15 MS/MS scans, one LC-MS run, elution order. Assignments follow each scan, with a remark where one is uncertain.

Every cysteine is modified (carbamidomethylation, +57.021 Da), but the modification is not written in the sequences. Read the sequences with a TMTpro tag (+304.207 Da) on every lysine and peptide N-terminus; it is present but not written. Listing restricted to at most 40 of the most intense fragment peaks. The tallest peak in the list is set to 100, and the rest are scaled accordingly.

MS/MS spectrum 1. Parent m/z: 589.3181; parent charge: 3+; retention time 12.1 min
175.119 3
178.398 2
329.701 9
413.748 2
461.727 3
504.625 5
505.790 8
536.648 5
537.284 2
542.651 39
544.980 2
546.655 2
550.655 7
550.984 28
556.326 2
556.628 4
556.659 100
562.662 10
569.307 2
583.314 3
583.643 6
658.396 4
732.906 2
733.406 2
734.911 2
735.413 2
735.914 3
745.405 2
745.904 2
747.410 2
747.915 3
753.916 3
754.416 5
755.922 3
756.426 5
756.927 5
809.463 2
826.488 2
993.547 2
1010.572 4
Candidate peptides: {"RQS[+79.9663]PSPSTRPIR": 0.90}
Molecular formula: C65[13C]7H126N23[15N]2O24P
Monoisotopic mass: 1764.9321 Da
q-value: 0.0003
Observed mass: 1764.932 Da
Peak identities:
175.119: y1
826.488: y7
413.748: y7^2
1010.572: y9
505.790: y9^2
809.463: y7-NH3
993.547: y9-NH3
658.396: b3-H3PO4
329.701: b3-H3PO4^2
461.727: b5-H2O^2
556.659: precursor-H3PO4^3
583.314: precursor-H2O^3
583.643: precursor-NH3^3

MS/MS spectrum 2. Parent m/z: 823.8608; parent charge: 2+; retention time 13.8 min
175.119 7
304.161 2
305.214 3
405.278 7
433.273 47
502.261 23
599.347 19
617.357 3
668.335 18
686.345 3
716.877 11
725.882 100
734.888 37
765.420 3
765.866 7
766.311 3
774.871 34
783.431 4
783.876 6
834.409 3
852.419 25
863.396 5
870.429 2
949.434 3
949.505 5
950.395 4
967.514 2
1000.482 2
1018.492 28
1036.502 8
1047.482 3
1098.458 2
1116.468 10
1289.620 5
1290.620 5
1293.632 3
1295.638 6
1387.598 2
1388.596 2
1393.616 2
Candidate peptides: {"QPS[+79.9663]PSPS[+79.9663]PTER": 0.95}
Molecular formula: C57[13C]7H106N16[15N]2O28P2
Monoisotopic mass: 1645.7075 Da
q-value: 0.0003
Observed mass: 1645.707 Da
Peak identities:
175.119: y1
304.161: y2
502.261: y4
766.311: y6
950.395: y8
433.273: b1
668.335: y6-H3PO4
852.419: y8-H3PO4
1116.468: y10-H3PO4
599.347: b3-H3PO4
783.431: b5-H3PO4
863.396: b5-H2O
1047.482: b7-H3PO4
405.278: a1
774.871: precursor-H3PO4^2
305.214: tag ion

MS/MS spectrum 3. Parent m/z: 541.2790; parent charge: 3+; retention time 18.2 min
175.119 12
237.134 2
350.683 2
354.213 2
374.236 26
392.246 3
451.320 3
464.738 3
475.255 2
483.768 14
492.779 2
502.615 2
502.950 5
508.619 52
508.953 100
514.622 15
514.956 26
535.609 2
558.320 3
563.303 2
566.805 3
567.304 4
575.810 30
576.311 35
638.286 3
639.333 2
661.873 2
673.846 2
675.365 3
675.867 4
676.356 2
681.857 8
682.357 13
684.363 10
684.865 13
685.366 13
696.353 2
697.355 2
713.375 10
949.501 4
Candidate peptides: {"SPS[+79.9663]PRPNMPVR": 0.55, "S[+79.9663]PSPRPNMPVR": 0.30}
These differ only in where the modification sits.
Observed mass: 1620.815 Da
Peak identities for the first candidate:
175.119: y1
713.375: y6
483.768: y8^2
392.246: b1
354.213: y3-NH3
696.353: y6-NH3
949.501: y8-NH3
475.255: y8-NH3^2
566.805: y10-H3PO4^2
558.320: b3-H3PO4
638.286: b3-H2O
675.365: b10-H3PO4^2
508.619: precursor-H3PO4^3
535.609: precursor-NH3^3
567.304: y10-H3PO4^2 iso1
675.867: b10-H3PO4^2 iso1

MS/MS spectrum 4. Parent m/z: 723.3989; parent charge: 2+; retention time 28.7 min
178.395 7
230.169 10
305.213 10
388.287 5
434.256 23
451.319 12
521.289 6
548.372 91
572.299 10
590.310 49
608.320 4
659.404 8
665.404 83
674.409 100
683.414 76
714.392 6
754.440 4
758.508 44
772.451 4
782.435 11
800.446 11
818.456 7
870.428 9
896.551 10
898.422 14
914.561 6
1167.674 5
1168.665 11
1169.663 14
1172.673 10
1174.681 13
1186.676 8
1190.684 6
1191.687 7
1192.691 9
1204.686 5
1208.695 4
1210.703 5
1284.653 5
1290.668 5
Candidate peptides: {"ESS[+79.9663]PLPK": 0.99}
Molecular formula: C49[13C]14H107N10[15N]4O21P
Monoisotopic mass: 1444.7824 Da
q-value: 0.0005
Observed mass: 1444.783 Da
Peak identities:
451.319: y1
548.372: y2
758.508: y4
434.256: b1
521.289: b2
898.422: b5
914.561: y6-H3PO4
590.310: b3-H3PO4
800.446: b5-H3PO4
870.428: a5
674.409: precursor-H3PO4^2
714.392: precursor-H2O^2
305.213: tag ion

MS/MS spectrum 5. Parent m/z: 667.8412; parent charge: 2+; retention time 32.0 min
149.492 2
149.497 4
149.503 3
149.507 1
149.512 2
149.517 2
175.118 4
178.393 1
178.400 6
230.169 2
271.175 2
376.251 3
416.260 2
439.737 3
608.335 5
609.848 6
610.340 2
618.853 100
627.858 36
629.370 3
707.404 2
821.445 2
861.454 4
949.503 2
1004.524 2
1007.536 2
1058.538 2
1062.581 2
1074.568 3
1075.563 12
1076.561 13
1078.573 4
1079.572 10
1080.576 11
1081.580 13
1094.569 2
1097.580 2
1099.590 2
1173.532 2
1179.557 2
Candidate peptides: {"AYS[+79.9663]VNGALR": 0.99}
Molecular formula: C49[13C]7H93N14[15N]2O19P
Monoisotopic mass: 1333.6716 Da
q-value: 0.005
Observed mass: 1333.668 Da
Peak identities:
175.118: y1
416.260: y4
629.370: y6
376.251: b1
271.175: y2-NH3
861.454: y8-H3PO4
608.335: b3-H3PO4
707.404: b4-H3PO4
821.445: b5-H3PO4
949.503: b7-H3PO4
1062.581: b8-H3PO4
618.853: precursor-H3PO4^2

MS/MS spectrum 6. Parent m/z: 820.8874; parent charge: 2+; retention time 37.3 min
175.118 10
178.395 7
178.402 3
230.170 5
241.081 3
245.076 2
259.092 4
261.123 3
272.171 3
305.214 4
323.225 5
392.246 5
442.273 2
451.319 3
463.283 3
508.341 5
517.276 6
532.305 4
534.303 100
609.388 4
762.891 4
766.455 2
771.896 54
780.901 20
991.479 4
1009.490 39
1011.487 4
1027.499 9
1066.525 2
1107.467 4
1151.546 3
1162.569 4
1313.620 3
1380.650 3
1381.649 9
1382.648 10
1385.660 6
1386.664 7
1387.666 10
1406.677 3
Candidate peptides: {"SAS[+79.9663]FNTDPYVR": 0.99}
Molecular formula: C63[13C]7H107N16[15N]2O25P
Monoisotopic mass: 1639.7568 Da
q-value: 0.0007
Observed mass: 1639.760 Da
Peak identities:
175.118: y1
534.303: y4
1011.487: y8
392.246: b1
463.283: b2
1107.467: b7
517.276: y4-NH3
1151.546: y10-H3PO4
532.305: b3-H3PO4
1009.490: b7-H3PO4
771.896: precursor-H3PO4^2
261.123: PY internal
305.214: tag ion

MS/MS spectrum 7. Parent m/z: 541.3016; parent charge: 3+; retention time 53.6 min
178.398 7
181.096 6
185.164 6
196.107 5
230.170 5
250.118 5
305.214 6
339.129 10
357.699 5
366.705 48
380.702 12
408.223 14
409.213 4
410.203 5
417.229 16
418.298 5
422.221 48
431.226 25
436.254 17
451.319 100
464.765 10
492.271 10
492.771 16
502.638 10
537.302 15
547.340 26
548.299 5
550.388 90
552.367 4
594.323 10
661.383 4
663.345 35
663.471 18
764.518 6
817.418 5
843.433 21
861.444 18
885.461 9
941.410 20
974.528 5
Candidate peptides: {"MTGS[+79.9663]PTLVK": 0.99}
Molecular formula: C56[13C]14H123N12[15N]4O22PS
Monoisotopic mass: 1620.8807 Da
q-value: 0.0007
Observed mass: 1620.883 Da
Peak identities:
451.319: y1
550.388: y2
663.471: y3
764.518: y4
436.254: b1
537.302: b2
594.323: b3
663.345: b4-H3PO4
861.444: b6-H3PO4
941.410: b6-H2O
974.528: b7-H3PO4
305.214: tag ion

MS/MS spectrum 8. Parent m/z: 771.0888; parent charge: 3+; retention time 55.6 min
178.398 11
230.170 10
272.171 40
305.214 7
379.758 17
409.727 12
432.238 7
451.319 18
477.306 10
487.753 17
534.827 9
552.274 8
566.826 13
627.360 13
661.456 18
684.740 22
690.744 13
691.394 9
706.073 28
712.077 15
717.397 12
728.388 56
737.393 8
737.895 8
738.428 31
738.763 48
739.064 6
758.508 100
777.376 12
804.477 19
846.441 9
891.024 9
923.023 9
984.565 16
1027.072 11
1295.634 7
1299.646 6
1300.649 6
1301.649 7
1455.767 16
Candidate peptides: {"KFS[+79.9663]AGGDSDPPLK": 0.90}
Molecular formula: C82[13C]21H167N18[15N]6O32P
Monoisotopic mass: 2310.2442 Da
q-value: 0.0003
Observed mass: 2310.245 Da
Peak identities:
451.319: y1
661.456: y3
758.508: y4
379.758: y4^2
777.376: b9^2
477.306: b3-H3PO4^2
627.360: b7-H3PO4^2
1455.767: b9-H3PO4
728.388: b9-H3PO4^2
738.428: precursor-H3PO4^3
305.214: tag ion
738.763: precursor-H3PO4^3 iso1

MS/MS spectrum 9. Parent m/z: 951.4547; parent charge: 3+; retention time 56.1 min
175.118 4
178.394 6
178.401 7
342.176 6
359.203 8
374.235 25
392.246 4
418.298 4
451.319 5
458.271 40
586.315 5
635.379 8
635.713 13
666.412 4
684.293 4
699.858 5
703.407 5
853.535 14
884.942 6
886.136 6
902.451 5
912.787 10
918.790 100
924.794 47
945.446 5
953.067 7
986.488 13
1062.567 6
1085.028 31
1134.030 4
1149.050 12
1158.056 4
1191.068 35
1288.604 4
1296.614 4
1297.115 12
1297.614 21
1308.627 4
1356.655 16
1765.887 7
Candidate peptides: {"S[+79.9663]PDSCRPQALPCLPSTQDVPSR": 0.90}
Molecular formula: C109[13C]7H192N33[15N]2O42PS2
Monoisotopic mass: 2851.3319 Da
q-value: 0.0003
Observed mass: 2851.342 Da
Peak identities:
175.118: y1
359.203: y3
458.271: y4
986.488: y9
1356.655: y12
1765.887: y16
1085.028: y19^2
1191.068: y21^2
684.293: b3
342.176: y3-NH3
1134.030: y20-NH3^2
586.315: b3-H3PO4
699.858: b10-H3PO4^2
884.942: b13-H3PO4^2
1149.050: b18-H3PO4^2
918.790: precursor-H3PO4^3
945.446: precursor-H2O^3

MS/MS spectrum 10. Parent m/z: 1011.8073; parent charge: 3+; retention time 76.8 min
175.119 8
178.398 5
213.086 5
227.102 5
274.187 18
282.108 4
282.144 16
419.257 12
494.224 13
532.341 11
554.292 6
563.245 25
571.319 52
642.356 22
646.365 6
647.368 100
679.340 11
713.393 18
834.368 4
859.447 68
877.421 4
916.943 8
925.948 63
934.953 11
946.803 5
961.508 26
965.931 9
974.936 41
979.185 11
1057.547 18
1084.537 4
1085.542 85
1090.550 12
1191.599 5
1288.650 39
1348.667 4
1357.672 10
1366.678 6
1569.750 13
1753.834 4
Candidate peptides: {"NLDPDPEPPSPDS[+79.9663]PTETFAAPAEVR": 0.99}
Molecular formula: C123[13C]7H199N30[15N]2O49P
Monoisotopic mass: 3032.3977 Da
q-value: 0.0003
Observed mass: 3032.400 Da
Peak identities:
175.119: y1
274.187: y2
571.319: y5
642.356: y6
713.393: y7
961.508: y9
1090.550: y10
1191.599: y11
1288.650: y12
834.368: y15^2
974.936: y18^2
419.257: b1
532.341: b2
647.368: b3
859.447: b5
1085.542: b7
1366.678: b10
554.292: y5-NH3
1357.672: y13-H3PO4
679.340: y13-H3PO4^2
1569.750: y15-H3PO4
1753.834: y17-H3PO4
877.421: y17-H3PO4^2
925.948: y18-H3PO4^2
965.931: y18-H2O^2
1348.667: b10-H2O
1057.547: a7
213.086: DP internal
227.102: PE internal
282.144: PPS internal
494.224: PPSPD internal

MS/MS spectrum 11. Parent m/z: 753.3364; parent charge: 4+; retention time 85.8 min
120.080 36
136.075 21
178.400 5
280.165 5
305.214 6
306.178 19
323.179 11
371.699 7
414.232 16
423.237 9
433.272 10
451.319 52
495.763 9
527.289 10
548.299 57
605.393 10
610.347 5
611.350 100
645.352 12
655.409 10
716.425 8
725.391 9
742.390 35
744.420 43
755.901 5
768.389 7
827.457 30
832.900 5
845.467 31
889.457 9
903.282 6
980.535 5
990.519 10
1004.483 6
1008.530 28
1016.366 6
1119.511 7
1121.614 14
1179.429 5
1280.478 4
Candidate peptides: {"QDPVTYIS[+79.9663]ETDEEDDFMCK": 0.55, "QDPVTYISET[+79.9663]DEEDDFMCK": 0.40}
These differ only in where the modification sits.
Observed mass: 3009.316 Da
Peak identities for the first candidate:
451.319: y1
611.350: y2
306.178: y2^2
742.390: y3
371.699: y3^2
889.457: y4
1004.483: y5
1119.511: y6
433.272: b1
548.299: b2
645.352: b3
744.420: b4
845.467: b5
1008.530: b6
1121.614: b7
827.457: b5-H2O
990.519: b6-H2O
716.425: a4
980.535: a6
120.080: immonium F
136.075: immonium Y
305.214: tag ion

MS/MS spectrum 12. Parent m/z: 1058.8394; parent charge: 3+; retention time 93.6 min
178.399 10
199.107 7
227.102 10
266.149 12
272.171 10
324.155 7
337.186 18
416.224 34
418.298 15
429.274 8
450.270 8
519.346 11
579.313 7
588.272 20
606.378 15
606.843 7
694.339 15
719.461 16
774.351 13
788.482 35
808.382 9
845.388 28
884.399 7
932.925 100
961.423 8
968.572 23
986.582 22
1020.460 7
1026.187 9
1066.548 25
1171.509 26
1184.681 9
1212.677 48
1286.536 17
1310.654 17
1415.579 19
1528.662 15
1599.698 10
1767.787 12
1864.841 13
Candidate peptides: {"ITSIS[+79.9663]PTPEPPAALEDNPDAWGDGSPR": 0.95}
Molecular formula: C129[13C]7H210N33[15N]2O50P
Monoisotopic mass: 3173.4879 Da
Observed mass: 3173.496 Da
Peak identities:
272.171: y2
416.224: y4
588.272: y6
774.351: y7
845.388: y8
1171.509: y11
1286.536: y12
1415.579: y13
1528.662: y14
1599.698: y15
1767.787: y17
884.399: y17^2
1864.841: y18
932.925: y18^2
418.298: b1
519.346: b2
606.378: b3
719.461: b4
1310.654: b9
788.482: b5-H3PO4
986.582: b7-H3PO4
1066.548: b7-H2O
1212.677: b9-H3PO4
199.107: PT internal
227.102: PE internal
266.149: PPA internal
324.155: PEP internal
337.186: PPAA internal
450.270: PPAAL internal
579.313: PPAALE internal

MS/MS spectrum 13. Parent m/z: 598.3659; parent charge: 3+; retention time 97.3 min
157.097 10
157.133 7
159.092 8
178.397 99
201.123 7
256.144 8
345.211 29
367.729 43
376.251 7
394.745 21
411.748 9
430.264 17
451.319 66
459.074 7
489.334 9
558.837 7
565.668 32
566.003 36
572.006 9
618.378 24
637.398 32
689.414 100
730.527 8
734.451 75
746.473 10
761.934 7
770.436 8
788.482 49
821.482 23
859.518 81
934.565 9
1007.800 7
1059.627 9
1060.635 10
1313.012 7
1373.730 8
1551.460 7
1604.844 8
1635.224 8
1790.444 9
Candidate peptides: {"AIEAVAISPWK": 0.99}
Molecular formula: C72[13C]14H139N15[15N]4O21
Monoisotopic mass: 1792.0744 Da
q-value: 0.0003
Observed mass: 1792.076 Da
Peak identities:
451.319: y1
637.398: y2
734.451: y3
367.729: y3^2
821.482: y4
934.565: y5
376.251: b1
489.334: b2
618.378: b3
689.414: b4
788.482: b5
859.518: b6
1059.627: b8
201.123: IS internal
159.092: immonium W
1060.635: b8 iso1

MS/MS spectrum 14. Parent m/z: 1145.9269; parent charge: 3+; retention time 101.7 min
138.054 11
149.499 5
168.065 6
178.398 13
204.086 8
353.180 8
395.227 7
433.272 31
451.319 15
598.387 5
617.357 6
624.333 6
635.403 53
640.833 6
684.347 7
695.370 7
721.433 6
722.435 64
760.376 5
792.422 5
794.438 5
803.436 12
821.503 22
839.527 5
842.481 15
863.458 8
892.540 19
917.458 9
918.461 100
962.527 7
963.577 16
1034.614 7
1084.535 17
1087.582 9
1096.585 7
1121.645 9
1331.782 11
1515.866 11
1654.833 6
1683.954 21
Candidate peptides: {"QPSWDPS[+79.9663]PVSSTVPAPSPLSAAAVSPSK": 0.98}
Molecular formula: C138[13C]14H242N33[15N]4O50P
Monoisotopic mass: 3434.7620 Da
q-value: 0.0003
Observed mass: 3434.759 Da
Peak identities:
451.319: y1
635.403: y3
722.435: y4
821.503: y5
892.540: y6
963.577: y7
1034.614: y8
1121.645: y9
1331.782: y11
1515.866: y13
1683.954: y15
842.481: y15^2
433.272: b1
617.357: b3
803.436: b4
918.461: b5
1084.535: b7-H3PO4
1654.833: b13-H3PO4
353.180: PAPS internal
395.227: PSPL internal

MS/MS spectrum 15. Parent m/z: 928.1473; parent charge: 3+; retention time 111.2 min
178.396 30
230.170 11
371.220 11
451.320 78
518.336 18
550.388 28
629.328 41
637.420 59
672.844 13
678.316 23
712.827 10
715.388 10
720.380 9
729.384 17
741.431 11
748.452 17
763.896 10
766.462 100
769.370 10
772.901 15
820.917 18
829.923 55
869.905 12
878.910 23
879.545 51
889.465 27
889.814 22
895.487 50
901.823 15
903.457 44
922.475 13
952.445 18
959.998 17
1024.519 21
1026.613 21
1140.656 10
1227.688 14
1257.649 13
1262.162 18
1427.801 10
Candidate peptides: {"GRPGS[+79.9663]GTSGVDSLSNFIESVK": 0.85, "GRPGSGTS[+79.9663]GVDSLSNFIESVK": 0.10}
These differ only in where the modification sits.
Molecular formula: C104[13C]14H195N28[15N]4O42P
Monoisotopic mass: 2781.4195 Da
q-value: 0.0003
Observed mass: 2781.420 Da
Peak identities for the first candidate:
451.320: y1
550.388: y2
637.420: y3
766.462: y4
879.545: y5
1026.613: y6
1140.656: y7
1227.688: y8
1427.801: y10
518.336: b2
678.316: b11^2
878.910: b15^2
952.445: b16^2
748.452: y4-H2O
741.431: b5-H3PO4
371.220: b5-H3PO4^2
1257.649: b11-H3PO4
629.328: b11-H3PO4^2
672.844: b12-H3PO4^2
712.827: b12-H2O^2
729.384: b13-H3PO4^2
769.370: b13-H2O^2
772.901: b14-H3PO4^2
829.923: b15-H3PO4^2
869.905: b15-H2O^2
903.457: b16-H3PO4^2
959.998: b17-H3PO4^2
1024.519: b18-H3PO4^2
895.487: precursor-H3PO4^3
922.475: precursor-NH3^3

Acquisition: organism=Homo sapiens. Experimental condition: extract: phosphopeptide enrichment (Fe-NTA). Proteins were subjected to digestion with trypsin. The mass spectrometer used was Orbitrap Fusion Lumos, with HCD as the fragmentation method.